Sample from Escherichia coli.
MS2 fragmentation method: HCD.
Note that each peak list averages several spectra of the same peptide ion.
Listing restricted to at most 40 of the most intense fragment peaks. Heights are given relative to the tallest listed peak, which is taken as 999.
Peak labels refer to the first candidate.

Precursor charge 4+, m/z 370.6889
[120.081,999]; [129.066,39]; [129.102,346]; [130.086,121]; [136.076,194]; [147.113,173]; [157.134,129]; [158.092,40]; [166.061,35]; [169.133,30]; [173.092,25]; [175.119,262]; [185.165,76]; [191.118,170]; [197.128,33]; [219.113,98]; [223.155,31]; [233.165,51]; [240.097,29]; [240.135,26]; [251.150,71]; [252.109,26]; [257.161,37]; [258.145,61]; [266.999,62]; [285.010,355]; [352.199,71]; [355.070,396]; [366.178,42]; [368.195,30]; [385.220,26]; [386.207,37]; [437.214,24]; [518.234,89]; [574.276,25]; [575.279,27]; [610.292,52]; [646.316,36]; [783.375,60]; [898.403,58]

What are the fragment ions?
ion	m/z
y1	147.113
y5	646.316
y6	783.375
y7	898.403
y8++	518.234
y10++	610.292
y1-H2O	129.102
y1-NH3	130.086
y2-H2O	257.161
y2-NH3	258.145
y3-H2O	385.220
y3-NH3	386.207
a2	233.165
int. LHD	366.178
int. ALHD	437.214
F immonium	120.081

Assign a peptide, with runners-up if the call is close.
LFALHDHNEQQK
ID confidence: 99%